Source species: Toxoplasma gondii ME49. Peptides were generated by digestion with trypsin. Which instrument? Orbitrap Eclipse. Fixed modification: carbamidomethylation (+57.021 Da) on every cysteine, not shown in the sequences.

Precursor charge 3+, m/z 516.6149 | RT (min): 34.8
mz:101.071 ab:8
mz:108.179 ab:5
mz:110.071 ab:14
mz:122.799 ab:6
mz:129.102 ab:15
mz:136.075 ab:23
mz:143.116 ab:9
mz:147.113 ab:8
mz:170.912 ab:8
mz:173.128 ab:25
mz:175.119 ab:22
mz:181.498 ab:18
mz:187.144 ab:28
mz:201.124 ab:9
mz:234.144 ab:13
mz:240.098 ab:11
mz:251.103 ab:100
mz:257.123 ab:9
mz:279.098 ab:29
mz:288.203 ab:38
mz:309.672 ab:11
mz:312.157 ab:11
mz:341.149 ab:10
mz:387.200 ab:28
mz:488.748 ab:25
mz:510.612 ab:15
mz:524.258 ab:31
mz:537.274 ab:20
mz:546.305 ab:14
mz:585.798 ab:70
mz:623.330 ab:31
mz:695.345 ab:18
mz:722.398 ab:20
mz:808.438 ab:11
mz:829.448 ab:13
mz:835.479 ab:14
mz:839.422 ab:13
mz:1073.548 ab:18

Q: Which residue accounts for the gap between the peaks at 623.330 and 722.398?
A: The spacing comes out at 99.068. That corresponds to valine (V), residue mass 99.068.

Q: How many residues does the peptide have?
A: It contains 14 residues.

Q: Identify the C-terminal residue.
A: Arginine, written R.

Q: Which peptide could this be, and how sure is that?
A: QQTVAGQLVVHPDR (0.99)

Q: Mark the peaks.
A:
175.119: y1
387.200: y3
524.258: y4
623.330: y5
722.398: y6
835.479: y7
546.305: y10^2
257.123: b2
240.098: b2-NH3
341.149: b3-NH3
695.345: b7-H2O
808.438: b8-H2O
101.071: a1
510.612: precursor-H2O^3
110.071: imm H